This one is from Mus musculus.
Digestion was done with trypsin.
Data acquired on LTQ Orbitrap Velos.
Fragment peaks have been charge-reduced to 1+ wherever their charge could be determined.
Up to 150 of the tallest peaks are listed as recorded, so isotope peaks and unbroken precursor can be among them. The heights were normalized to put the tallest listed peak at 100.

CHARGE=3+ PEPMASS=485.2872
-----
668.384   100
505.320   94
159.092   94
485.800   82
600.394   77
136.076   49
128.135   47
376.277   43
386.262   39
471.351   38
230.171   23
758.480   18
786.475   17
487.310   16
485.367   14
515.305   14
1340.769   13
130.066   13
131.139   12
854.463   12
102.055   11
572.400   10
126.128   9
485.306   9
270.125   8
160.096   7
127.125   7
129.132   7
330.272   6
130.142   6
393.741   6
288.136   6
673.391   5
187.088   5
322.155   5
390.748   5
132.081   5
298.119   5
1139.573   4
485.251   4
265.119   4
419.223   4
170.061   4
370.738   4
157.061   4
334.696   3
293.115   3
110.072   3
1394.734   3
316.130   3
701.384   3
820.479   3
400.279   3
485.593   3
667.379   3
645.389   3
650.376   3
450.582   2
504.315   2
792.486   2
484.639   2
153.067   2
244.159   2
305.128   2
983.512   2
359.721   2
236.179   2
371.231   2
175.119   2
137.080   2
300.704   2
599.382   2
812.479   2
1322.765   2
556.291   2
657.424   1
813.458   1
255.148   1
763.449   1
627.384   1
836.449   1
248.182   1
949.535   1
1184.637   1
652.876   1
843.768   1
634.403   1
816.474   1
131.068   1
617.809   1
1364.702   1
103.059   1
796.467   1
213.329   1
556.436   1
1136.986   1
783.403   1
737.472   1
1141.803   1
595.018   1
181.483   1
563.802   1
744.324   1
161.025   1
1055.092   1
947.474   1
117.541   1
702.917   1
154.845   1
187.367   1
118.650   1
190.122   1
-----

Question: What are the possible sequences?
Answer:
  IK(+229.16)EWYEK(+229.16)	confident, 99%

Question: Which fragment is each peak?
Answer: 102.055 = immonium E, 103.059 = immonium E isotope, 126.128 = reporter ion, 127.125 = reporter ion, 128.135 = reporter ion, 129.132 = reporter ion, 130.142 = reporter ion, 131.139 = reporter ion, 136.076 = immonium Y, 137.080 = immonium Y isotope, 159.092 = immonium W, 160.096 = immonium W isotope, 230.171 = cleaved tag, 236.179 = b2++, 244.159 = y2-H2O++, 265.119 = internal YE-CO, 288.136 = internal EW-CO, 293.115 = internal YE, 298.119 = internal EW-H2O, 300.704 = b3++, 316.130 = internal EW, 334.696 = y3++, 376.277 = y1, 393.741 = b4++, 419.223 = y4-NH3++, 471.351 = b2, 487.310 = y2-H2O, 505.320 = y2, 572.400 = a3, 600.394 = b3, 650.376 = y3-H2O, 668.384 = y3, 673.391 = internal K(+229.16)EW, 758.480 = a4, 786.475 = b4, 836.449 = y4-H2O, 854.463 = y4, 949.535 = b5, 983.512 = y5, 1322.765 = y6-H2O, 1340.769 = y6

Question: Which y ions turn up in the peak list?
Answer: y1, y2, y3, y4, y5 and y6.

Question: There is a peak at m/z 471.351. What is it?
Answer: The m/z 471.351 peak is b2, meaning the first 2 residues (IK), charge 1+.

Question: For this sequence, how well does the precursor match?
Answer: We calculate m/z 485.2867, so the error is +1.0 ppm.

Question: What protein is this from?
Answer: Keratin, type I cytoskeletal 10 (Krt10, P02535), residues 176 to 182 (shared; other genes: 1).